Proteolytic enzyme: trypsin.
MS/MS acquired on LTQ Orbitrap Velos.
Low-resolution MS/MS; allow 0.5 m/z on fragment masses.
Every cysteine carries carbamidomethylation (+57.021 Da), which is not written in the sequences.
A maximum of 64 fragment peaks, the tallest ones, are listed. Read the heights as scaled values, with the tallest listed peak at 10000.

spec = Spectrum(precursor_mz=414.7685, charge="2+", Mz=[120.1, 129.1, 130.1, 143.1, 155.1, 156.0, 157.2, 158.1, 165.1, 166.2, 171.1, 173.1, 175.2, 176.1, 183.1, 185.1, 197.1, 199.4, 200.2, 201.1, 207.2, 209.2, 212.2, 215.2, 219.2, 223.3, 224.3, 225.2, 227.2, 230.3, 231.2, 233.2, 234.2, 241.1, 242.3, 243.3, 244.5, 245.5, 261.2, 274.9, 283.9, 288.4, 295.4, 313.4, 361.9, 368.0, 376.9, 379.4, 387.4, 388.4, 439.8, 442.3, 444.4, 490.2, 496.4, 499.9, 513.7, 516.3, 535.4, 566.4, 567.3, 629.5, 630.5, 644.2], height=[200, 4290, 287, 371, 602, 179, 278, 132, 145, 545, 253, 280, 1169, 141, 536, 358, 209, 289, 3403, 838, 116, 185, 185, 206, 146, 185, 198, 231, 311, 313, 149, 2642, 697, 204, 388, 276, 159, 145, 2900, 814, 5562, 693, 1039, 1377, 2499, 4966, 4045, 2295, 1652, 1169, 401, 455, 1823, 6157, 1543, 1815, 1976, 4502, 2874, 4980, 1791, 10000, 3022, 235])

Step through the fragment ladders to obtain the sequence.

The precursor ion at m/z 414.7685 carries charge 2+, so its neutral mass is 827.522 Da.

y series, read from the C-terminus, starting from water plus a proton (19.018):
y1 175.2: +156.2 = R
y2 288.4: +113.2 = L/I
y3 387.4: +99.0 = V
y4 516.3: +128.9 = E
y5 629.5: +113.2 = L/I
MH+ minus the last y ion: 199.0 = tentatively A + K/Q, order unknown

b ladder from the N-terminus, baseline proton = 1.007:
b2 200.2: +199.2 = tentatively A + K/Q, order unknown
b3 313.4: +113.2 = L/I
b4 442.3: +128.9 = E
Whole peptide (MH+, less water) minus the last b ion: 368.2 = a gap, not read here

Sequence with mass gaps: <199.2>LEVLR. Read L as L or I.

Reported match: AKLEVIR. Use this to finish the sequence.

199.2: AK, 199.132 by calculation
Total: 827.523 Da calculated, 827.522 Da from the precursor.

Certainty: secure
Ion assignments: y1-18 157.2; y1 175.2; b2-17 183.1; b2 200.2; y2 288.4; b3-18 295.4; b3 313.4; y6(2+) 379.4; y3 387.4; b4 442.3; y4 516.3; y5 629.5; y5 M+1 630.5